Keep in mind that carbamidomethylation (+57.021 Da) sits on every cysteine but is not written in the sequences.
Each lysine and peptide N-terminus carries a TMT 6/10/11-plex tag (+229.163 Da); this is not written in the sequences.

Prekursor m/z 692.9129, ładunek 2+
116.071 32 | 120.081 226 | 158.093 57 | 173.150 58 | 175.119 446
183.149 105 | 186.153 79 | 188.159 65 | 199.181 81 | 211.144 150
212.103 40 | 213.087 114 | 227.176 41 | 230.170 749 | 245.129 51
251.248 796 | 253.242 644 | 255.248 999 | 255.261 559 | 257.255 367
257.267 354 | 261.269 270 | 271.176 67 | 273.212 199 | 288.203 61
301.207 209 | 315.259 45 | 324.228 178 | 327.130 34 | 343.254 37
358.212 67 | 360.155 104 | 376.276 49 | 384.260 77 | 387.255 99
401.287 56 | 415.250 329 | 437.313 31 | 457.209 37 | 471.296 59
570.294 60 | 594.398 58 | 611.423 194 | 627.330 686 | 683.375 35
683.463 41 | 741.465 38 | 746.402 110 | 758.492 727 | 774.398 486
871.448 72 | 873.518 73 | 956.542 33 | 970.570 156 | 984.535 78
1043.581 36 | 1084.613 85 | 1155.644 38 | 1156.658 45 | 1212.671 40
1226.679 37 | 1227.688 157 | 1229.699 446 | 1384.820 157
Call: ANPDFPILIR - very high, 99%
Modifications: only the fixed ones; Chemical formula: C62[13C]4H106N15[15N]O16; Precursor mass error: +2.5 ppm; Share of listed intensity explained: 52%; Backbone bonds with an ion: 9 of 9; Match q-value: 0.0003; Source protein: NADH dehydrogenase [ubiquinone] 1 alpha subcomplex subunit 2 (A0A3Q2DB63); Protein positions: 47-56; Species: Cyprinodon variegatus
Peak identities:
120.081	F immonium
158.093	y1-17
175.119	y1
230.170	intact tag
271.176	y2-17
273.212	a1
288.203	y2
301.207	b1
324.228	internal-PIL
327.130	internal-NPD
358.212	internal-FPI
360.155	internal-PDF
384.260	y3-17
387.255	a2
401.287	y3
415.250	b2
437.313	internal-PILI
457.209	internal-PDFP
471.296	internal-FPIL
570.294	internal-PDFPI
594.398	y5-17
611.423	y5
627.330	b4
683.375	internal-PDFPIL
741.465	y6-17
746.402	a5
758.492	y6
774.398	b5
871.448	b6
873.518	y7
956.542	a7
970.570	y8
984.535	b7
1084.613	y9
1384.820	parent

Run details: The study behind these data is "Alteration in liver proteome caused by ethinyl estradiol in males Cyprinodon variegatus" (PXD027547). This sample is of Cyprinodon variegatus origin. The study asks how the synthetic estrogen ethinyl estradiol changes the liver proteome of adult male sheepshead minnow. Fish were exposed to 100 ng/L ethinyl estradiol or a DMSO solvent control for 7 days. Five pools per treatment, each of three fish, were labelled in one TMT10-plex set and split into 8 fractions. The sample: run type: fraction series; material: liver; sex: male; TMT mix: 5 ethinyl estradiol 100 ng/L pools and 5 solvent control (DMSO) pools; time: 7 days exposure. Enzyme: trypsin. The instrument used was LTQ Orbitrap Elite.